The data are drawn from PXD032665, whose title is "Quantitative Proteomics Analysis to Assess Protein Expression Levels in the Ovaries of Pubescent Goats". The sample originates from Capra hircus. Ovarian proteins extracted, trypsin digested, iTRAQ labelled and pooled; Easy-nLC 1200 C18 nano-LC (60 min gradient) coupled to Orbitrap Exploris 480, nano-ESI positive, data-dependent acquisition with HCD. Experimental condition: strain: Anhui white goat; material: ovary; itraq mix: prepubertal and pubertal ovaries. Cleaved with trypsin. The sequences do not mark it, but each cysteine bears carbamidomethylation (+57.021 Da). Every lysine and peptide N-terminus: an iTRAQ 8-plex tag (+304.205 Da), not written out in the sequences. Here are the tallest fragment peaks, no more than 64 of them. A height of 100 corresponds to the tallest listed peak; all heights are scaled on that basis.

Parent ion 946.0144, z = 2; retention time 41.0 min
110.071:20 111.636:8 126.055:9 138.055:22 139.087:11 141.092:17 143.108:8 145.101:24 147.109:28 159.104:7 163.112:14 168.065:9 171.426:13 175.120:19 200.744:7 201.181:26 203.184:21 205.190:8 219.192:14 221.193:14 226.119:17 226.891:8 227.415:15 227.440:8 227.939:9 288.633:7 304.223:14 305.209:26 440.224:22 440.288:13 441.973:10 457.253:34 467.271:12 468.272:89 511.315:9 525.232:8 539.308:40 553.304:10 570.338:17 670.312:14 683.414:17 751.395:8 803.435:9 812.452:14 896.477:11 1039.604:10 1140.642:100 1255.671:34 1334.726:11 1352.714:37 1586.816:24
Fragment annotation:
ion	m/z
y1 +R	175.120
y4 +PQG	457.253
y5 +L	570.338
y6 +I	683.414
y7 +E	812.452
y9 +QV	1039.604
y10 +T	1140.642
y11 +N[+0.9840]	1255.671
y12 +P	1352.714
b1 +Y	468.272
b2 +A	539.308
b4 +PN[+0.9840]	751.395
y4-NH3	440.224
y5-NH3	553.304
y12-H2O	1334.726
a1	440.288
a2	511.315
PQ internal	226.119
Putative IDs:
  YAPN[+0.9840]TQVEILPQGR (99%)
PTMs: deamidation on N4; Theoretical neutral mass: 1890.0154 Da; Error: -0.6 ppm; Explained intensity: 52%; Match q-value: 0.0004; Residues the ladder does not order: Q6-V7, P11-G13